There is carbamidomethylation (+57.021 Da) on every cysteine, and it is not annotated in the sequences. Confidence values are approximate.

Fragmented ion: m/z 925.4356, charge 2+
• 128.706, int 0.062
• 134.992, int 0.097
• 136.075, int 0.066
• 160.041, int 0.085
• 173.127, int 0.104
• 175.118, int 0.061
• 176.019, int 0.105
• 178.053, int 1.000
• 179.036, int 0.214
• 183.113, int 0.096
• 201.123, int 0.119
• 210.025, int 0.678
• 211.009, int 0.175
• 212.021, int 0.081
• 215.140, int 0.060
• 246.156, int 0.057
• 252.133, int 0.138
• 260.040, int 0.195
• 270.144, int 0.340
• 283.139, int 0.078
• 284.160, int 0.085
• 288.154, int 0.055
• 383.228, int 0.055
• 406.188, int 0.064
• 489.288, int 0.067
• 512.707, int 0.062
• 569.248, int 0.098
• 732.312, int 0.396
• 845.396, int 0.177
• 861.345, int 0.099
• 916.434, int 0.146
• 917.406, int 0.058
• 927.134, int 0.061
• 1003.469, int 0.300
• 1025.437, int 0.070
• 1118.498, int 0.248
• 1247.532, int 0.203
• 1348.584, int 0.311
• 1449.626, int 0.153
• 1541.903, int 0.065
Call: ITTVDTVDTATYYCAR
Match confidence: 0.90
Modified residues: only the fixed ones; Theoretical neutral mass: 1848.8564 Da; Error: +0.1 ppm; Explained intensity: 14%; Bond coverage: 6 of 15; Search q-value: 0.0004; Source protein: Immunoglobulin heavy variable V8-6 (Ighv8-6, A0A0A6YXA3); Location: 103-118; Taxon: Mus musculus
Peak assignments:
136.075 imm. Y
175.118 y1
215.140 b2
246.156 y2
406.188 y3
569.248 y4
732.312 y5
916.434 p-H2O²⁺

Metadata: The sample is from Mus musculus. Recorded for this sample: strain: C57BL/6J; material: testis; time: 8 weeks of age; extract: calmodulin immunoprecipitation eluate. Protease: trypsin. MS/MS acquired on Q Exactive HF. Where isotope peaks gave a fragment's charge, it was converted to its singly charged m/z.